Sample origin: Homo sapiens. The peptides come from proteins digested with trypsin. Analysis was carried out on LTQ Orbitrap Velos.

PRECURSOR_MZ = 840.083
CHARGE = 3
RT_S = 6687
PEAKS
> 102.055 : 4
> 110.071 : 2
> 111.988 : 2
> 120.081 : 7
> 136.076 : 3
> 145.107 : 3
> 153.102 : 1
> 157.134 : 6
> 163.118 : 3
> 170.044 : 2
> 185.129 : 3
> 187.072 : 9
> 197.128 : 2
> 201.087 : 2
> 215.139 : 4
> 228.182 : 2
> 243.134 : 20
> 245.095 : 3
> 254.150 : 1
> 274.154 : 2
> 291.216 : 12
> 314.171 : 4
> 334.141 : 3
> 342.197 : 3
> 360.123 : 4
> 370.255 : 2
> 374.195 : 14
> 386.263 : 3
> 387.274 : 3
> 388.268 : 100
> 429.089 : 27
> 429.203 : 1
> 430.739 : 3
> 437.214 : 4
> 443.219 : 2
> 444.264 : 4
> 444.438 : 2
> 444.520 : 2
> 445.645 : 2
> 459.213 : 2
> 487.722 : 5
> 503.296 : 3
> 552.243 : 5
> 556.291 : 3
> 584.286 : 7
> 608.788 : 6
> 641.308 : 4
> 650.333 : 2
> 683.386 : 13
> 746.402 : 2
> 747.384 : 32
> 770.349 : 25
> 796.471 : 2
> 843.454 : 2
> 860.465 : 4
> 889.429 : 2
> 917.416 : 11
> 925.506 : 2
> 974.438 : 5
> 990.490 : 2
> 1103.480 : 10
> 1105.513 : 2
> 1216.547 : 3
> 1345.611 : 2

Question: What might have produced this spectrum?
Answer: [iTRAQ4plex]-EYFGEFGEIEAIELPM[Oxidation]DPK[iTRAQ4plex] [0.99]

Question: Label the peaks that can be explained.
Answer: 291.216 = y1 | 388.268 = y2 | 503.296 = y3 | 650.333 = y4 | 747.384 = y5 | 374.195 = y5^2+ | 860.465 = y6 | 430.739 = y6^2+ | 274.154 = b1 | 437.214 = b2 | 584.286 = b3 | 641.308 = b4 | 770.349 = b5 | 917.416 = b6 | 974.438 = b7 | 1103.480 = b8 | 1345.611 = b10 | 370.255 = y2-18 | 683.386 = y5-64 | 342.197 = y5-64^2+ | 796.471 = y6-64 | 925.506 = y7-64 | 556.291 = a3 | 889.429 = a6 | 157.134 = internal AI-28 | 185.129 = internal AI | 187.072 = internal GE | 201.087 = internal EA | 215.139 = internal EI-28 | 243.134 = internal EI | 245.095 = internal PM[Oxidation] | 314.171 = internal IEA | 334.141 = internal FGE | 360.123 = internal PM[Oxidation]D | 102.055 = immonium E | 120.081 = immonium F | 136.076 = immonium Y

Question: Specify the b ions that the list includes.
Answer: b1, b2, b3, b4, b5, b6, b7, b8 and b10.